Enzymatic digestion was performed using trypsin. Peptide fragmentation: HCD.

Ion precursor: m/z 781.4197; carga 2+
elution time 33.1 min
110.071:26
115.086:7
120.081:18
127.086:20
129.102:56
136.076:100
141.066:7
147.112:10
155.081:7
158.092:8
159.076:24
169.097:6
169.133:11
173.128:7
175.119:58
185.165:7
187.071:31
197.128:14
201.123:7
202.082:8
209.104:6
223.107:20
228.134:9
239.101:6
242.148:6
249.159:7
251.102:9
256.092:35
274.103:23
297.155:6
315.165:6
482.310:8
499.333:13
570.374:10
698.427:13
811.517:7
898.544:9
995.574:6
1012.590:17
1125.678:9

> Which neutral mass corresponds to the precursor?
1560.825 Da, found by subtracting 1.00728 from the m/z and multiplying the difference by 2.

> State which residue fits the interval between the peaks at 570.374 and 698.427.
Between the peaks lies a gap of 128.053, matching glutamine (Q), for which the residue mass is 128.059.

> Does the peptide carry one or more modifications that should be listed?
Modifications to report: none.

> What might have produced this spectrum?
1) DASYLNSLQAPVKR [confident]

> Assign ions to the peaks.
y1 = 175.119; y4 = 499.333; y5 = 570.374; y6 = 698.427; y7 = 811.517; y8 = 898.544; y9 = 1012.590; y10 = 1125.678; b2 = 187.071; b3 = 274.103; y1-17 = 158.092; y4-17 = 482.310; y9-17 = 995.574; b3-18 = 256.092; a2 = 159.076; internal-AP = 169.097; internal-PV-28 = 169.133; internal-SL-28 = 173.128; internal-PV = 197.128; internal-SL = 201.123; internal-NS = 202.082; internal-SY-28 = 223.107; internal-LN = 228.134; internal-LQ = 242.148; internal-SY = 251.102; internal-QAP = 297.155; internal-LNS = 315.165; imm Y = 136.076

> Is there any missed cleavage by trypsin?
1 (after K13).